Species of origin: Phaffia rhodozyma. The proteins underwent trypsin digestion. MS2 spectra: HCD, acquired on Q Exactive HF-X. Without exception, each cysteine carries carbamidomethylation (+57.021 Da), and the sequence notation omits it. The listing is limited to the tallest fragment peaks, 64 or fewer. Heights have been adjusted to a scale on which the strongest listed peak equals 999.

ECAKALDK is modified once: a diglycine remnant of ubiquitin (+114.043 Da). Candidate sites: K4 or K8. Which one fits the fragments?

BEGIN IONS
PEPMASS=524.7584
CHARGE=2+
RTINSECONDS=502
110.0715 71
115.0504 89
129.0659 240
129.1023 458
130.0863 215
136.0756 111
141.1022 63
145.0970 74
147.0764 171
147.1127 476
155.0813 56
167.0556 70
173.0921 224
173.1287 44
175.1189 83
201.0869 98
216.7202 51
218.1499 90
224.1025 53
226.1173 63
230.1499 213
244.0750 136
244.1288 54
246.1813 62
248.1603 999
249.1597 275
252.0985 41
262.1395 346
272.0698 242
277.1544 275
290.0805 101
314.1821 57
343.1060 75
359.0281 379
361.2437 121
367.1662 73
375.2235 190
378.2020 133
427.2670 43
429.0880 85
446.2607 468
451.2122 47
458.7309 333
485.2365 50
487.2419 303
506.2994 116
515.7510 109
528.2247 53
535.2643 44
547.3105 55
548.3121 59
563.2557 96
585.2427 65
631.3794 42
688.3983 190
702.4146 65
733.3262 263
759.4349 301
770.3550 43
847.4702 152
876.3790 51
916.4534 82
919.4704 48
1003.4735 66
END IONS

Ion evidence (y1 at 147.1127, y2 at 262.1395 and y4 at 446.2607) fits K4, not K8. The modification resides on K4; written in full, ECAK[+114.0429]ALDK.

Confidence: 0.99
What each peak is: [(147.11, "y1"), (446.26, "y4"), (129.10, "y1-H2O"), (262.14, "y2"), (759.43, "y6"), (272.07, "b2-H2O"), (130.09, "y1-NH3"), (375.22, "y3"), (688.40, "y5"), (515.75, "precursor-H2O²⁺"), (290.08, "b2"), (343.11, "b3-H2O"), (585.24, "b4-H2O"), (244.13, "y2-H2O"), (919.47, "y7"), (770.36, "b6-NH3"), (427.27, "K[+114.0429]AL internal")]